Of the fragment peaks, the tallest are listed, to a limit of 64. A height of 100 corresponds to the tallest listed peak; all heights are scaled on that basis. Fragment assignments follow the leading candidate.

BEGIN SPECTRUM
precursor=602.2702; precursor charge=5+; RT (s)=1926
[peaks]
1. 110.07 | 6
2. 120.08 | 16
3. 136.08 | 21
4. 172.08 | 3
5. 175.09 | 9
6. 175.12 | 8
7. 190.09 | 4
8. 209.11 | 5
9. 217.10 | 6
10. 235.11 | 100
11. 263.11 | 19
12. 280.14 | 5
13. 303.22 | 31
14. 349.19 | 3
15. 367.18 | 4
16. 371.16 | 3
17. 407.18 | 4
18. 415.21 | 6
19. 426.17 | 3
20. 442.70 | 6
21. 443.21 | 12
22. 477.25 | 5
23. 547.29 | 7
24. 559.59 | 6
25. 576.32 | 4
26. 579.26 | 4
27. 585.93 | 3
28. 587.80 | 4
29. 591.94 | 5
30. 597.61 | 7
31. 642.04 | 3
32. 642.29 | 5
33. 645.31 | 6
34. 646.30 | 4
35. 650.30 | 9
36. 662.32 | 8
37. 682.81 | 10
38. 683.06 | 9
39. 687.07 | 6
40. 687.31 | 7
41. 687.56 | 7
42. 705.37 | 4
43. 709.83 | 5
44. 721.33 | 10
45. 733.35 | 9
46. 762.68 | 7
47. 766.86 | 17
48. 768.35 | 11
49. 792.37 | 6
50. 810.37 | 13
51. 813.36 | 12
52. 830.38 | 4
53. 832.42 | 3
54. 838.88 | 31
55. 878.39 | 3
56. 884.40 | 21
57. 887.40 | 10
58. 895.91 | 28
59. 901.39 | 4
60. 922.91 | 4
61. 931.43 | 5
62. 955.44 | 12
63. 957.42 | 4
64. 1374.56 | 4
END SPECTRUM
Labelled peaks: a2 = 235.11; y2 = 303.22; y15(2+) = 838.88; y16(2+) = 895.91; immonium Y = 136.08; b2 = 263.11; y13(2+) = 766.86; immonium F = 120.08; y14(2+) = 810.37; internal YAAH = 443.21; y22(3+) = 768.35; y16-17(2+) = 887.40; y6 = 733.35; y5 = 662.32; y1 = 175.12; y16(3+) = 597.61; y4 = 547.29; y15(3+) = 559.59; y11(2+) = 645.31; immonium H = 110.07; internal AAH = 280.14; y17(2+) = 931.43; internal AH = 209.11; y12(2+) = 709.83; y10(2+) = 587.80; y17-17(2+) = 922.91; y15-17(2+) = 830.38; y6(2+) = 367.18; internal PSAD = 371.16; y7 = 832.42; b3 = 426.17
Interpretation: DFYAAHPSADAANGSNEDRGEVADEDKR
Probability: 99%
Mods: none
Formula: C123H183N39O50
Calculated mass: 3006.2976 Da
Source protein: Polycomb complex protein BMI-1 (BMI1, P35226)
Observed mass: 3006.315 Da

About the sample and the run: Sample species: Homo sapiens. Digestion: trypsin. Tandem mass spectra were obtained by HCD.